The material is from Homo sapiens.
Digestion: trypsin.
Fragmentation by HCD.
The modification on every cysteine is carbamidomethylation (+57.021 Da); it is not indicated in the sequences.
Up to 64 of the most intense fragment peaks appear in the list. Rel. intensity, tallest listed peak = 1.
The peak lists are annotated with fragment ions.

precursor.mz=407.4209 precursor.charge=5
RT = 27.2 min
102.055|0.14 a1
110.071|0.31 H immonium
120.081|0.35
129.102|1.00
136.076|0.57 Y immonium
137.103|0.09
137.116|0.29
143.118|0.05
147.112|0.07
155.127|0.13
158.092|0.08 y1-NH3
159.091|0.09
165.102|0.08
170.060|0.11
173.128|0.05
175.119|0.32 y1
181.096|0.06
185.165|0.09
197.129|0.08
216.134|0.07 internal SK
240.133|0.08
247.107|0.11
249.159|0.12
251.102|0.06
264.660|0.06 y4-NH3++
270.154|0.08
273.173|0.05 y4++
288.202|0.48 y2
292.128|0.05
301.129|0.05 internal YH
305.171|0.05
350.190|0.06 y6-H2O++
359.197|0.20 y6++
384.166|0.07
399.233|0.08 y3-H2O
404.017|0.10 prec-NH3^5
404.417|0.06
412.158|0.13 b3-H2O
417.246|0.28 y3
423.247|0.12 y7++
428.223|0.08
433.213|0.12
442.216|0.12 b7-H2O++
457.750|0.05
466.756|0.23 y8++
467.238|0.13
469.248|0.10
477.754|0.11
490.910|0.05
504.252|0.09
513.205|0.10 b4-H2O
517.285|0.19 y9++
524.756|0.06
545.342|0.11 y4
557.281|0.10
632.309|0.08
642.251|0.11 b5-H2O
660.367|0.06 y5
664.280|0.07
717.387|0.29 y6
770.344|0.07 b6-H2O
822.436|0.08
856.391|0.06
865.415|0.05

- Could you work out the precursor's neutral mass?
  2032.068 Da, obtained as 5 × (m/z − 1.00728).

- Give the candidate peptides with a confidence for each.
  EYHTEKLVTSKGDKELR
Posterior probability: 99%

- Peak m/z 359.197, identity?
  m/z 359.197 is due to y6++, that is, the last 6 residues (GDKELR), charge 2+.

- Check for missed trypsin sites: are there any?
  The peptide has 3, after K6, K11 and K14.

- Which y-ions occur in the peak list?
  y1, y2, y3, y4, y5, y6, y7, y8 and y9.